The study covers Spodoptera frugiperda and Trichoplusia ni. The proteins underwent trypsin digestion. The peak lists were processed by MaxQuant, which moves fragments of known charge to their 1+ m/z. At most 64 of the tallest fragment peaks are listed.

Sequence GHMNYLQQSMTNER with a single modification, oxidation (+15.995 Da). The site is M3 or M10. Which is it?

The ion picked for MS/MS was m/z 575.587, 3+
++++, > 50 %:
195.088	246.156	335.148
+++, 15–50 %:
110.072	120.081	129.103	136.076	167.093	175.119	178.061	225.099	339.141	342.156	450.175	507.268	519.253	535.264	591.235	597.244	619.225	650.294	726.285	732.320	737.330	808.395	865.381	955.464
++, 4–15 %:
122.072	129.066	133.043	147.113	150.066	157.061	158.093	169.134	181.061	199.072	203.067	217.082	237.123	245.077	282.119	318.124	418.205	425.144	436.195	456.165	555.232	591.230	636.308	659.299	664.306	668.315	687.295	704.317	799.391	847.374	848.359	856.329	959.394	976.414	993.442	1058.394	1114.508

M3 is the site: GHM[+15.9949]NYLQQSMTNER. The fragment evidence, b5+ at 619.225, y5+ at 650.294 and y6+ at 737.330, agrees with M3 but not with M10.

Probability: 99%
Assigned peaks:
110.072 → imm(H)
136.076 → imm(Y)
158.093 → y1-NH3+
167.093 → a2+
175.119 → y1+
195.088 → b2+
418.205 → y3+
456.165 → b4+
519.253 → y4+
555.232 → b5-CH4SO+
591.235 → a5+
619.225 → b5+
650.294 → y5+
668.315 → b6-CH4SO+
704.317 → a6+
732.320 → b6+
737.330 → y6+
847.374 → y7-H2O+
848.359 → y7-NH3+
865.381 → y7+
976.414 → y8-NH3+
993.442 → y8+